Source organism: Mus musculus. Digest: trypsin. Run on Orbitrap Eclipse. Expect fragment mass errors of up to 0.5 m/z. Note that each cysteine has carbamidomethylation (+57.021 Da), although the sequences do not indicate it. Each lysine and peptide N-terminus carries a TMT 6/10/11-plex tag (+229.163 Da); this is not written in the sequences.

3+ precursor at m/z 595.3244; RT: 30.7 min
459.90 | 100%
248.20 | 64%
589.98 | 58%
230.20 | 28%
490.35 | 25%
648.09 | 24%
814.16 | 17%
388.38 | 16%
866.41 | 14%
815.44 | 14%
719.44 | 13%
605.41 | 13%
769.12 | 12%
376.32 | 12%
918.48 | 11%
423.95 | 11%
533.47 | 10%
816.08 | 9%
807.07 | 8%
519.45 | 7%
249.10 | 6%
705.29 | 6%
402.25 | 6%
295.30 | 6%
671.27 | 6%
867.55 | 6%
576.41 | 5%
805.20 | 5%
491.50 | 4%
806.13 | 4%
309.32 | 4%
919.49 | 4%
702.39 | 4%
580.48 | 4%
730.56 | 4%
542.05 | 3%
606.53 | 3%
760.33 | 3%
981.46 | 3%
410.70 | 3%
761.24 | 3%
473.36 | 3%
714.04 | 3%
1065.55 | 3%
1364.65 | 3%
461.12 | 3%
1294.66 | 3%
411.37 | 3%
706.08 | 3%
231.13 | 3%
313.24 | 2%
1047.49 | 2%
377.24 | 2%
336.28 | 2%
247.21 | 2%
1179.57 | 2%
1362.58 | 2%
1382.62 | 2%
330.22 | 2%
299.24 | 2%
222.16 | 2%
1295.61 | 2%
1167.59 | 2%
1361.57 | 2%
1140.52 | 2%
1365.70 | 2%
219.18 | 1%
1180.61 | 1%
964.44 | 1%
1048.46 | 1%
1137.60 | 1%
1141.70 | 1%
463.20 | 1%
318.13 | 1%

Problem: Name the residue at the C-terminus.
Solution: Lysine, written K.

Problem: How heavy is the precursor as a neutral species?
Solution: Taking the proton mass 1.00728 off the m/z and then multiplying by 3 gives 1782.951 Da.

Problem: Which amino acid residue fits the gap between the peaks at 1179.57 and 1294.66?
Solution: Peak-to-peak difference 115.09; matches aspartate (D), residue mass 115.03.

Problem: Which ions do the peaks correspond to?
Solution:
459.90 b6++
490.35 b2 or y6++
648.09 y9++
866.41 y5
719.44 y4-H2O
605.41 b3
376.32 y1
918.48 b6
867.55 y5 isotope
919.49 b6 isotope
606.53 b3 isotope
1294.66 y9
1047.49 b7
377.24 y1 isotope
1179.57 y8
1295.61 y9 isotope
1180.61 y8 isotope
1048.46 b7 isotope

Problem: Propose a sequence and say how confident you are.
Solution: MEDSLLEIM(+15.99)TK
Confidence: highly likely, 95%